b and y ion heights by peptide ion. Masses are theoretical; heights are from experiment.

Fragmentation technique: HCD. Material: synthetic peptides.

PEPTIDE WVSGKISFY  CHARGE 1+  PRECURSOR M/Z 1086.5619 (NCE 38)
(182.081,10) (y1+)
(286.155,100) (b2+)
(329.150,14) (y2+)
(373.187,37) (b3+)
(430.208,17) (b4+)
(558.303,17) (b5+)
(657.361,5) (y5+)
(671.388,40) (b6+)
(758.420,11) (b7+)

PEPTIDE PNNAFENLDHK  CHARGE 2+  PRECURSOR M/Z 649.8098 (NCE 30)
(147.113,21) (y1+)
(212.103,98) (b2+)
(284.172,100) (y2+)
(326.146,57) (b3+)
(397.183,39) (b4+)
(399.199,20) (y3+)
(451.722,2) (y7++)
(512.283,9) (y4+)
(544.251,11) (b5+)
(544.262,11) (y9++)
(576.757,3) (b10++)
(601.283,16) (y10++)
(626.326,32) (y5+)
(673.294,3) (b6+)
(755.368,47) (y6+)
(787.337,3) (b7+)
(902.437,84) (y7+)
(973.474,45) (y8+)
(1015.448,25) (b9+)
(1087.517,65) (y9+)
(1152.507,7) (b10+)
(1201.560,42) (y10+)

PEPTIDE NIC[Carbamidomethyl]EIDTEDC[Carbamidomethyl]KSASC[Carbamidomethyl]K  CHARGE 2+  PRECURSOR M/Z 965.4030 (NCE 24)
(388.165,18) (b3+)
(465.213,19) (y4+)
(517.208,24) (b4+)
(552.245,14) (y5+)
(630.292,23) (b5+)
(840.370,24) (y7+)
(851.839,100) (y14++)
(908.382,14) (y15++)
(1084.440,14) (y9+)
(1185.487,30) (y10+)
(1300.514,47) (y11+)
(1413.599,25) (y12+)
(1542.641,13) (y13+)
(1702.672,25) (y14+)

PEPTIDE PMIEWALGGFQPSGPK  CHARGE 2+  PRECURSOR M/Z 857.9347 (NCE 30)
(147.113,3) (y1+)
(229.101,83) (b2+)
(244.166,7) (y2+)
(301.187,9) (y3+)
(342.185,39) (b3+)
(388.219,2) (y4+)
(471.227,58) (b4+)
(485.272,73) (y5+)
(613.330,13) (y6+)
(657.307,21) (b5+)
(728.344,32) (b6+)
(760.399,10) (y7+)
(817.420,27) (y8+)
(841.428,10) (b7+)
(874.442,100) (y9+)
(898.449,3) (b8+)
(987.526,63) (y10+)
(1058.563,61) (y11+)
(1102.539,2) (b10+)
(1230.598,3) (b11+)
(1244.642,44) (y12+)
(1373.685,33) (y13+)
(1486.769,13) (y14+)
(1617.809,2) (y15+)

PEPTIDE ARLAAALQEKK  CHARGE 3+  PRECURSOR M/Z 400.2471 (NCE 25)
(138.108,2) (y2++)
(147.113,9) (y1+)
(202.629,1) (y3++)
(206.637,2) (b4++)
(242.156,7) (b5++)
(266.658,5) (y4++)
(275.208,20) (y2+)
(277.674,10) (b6++)
(323.200,22) (y5++)
(334.216,5) (b7++)
(341.230,4) (b3+)
(358.719,10) (y6++)
(394.237,6) (y7++)
(398.245,2) (b8++)
(404.250,17) (y3+)
(412.267,19) (b4+)
(429.756,1) (y8++)
(462.767,2) (b9++)
(483.304,49) (b5+)
(486.298,1) (y9++)
(526.814,1) (b10++)
(532.309,38) (y4+)
(554.341,100) (b6+)
(645.393,17) (y5+)
(667.425,15) (b7+)
(716.430,6) (y6+)
(787.467,1) (y7+)
(795.484,2) (b8+)
(924.526,3) (b9+)

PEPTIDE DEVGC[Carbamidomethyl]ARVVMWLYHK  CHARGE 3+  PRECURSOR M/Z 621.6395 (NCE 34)
(147.113,10) (y1+)
(245.077,100) (b2+)
(284.172,38) (y2+)
(344.145,5) (b3+)
(394.671,1) (b7++)
(439.223,1) (y6++)
(447.235,18) (y3+)
(560.319,11) (y4+)
(616.342,1) (y9++)
(651.861,7) (y10++)
(731.876,8) (y11++)
(746.398,20) (y5+)
(760.387,93) (y12++)
(788.336,3) (b7+)
(809.921,57) (y13++)
(874.442,4) (y14++)
(877.439,10) (y6+)
(887.404,5) (b8+)
(976.507,3) (y7+)
(986.472,5) (b9+)
(1075.576,3) (y8+)
(1117.513,3) (b10+)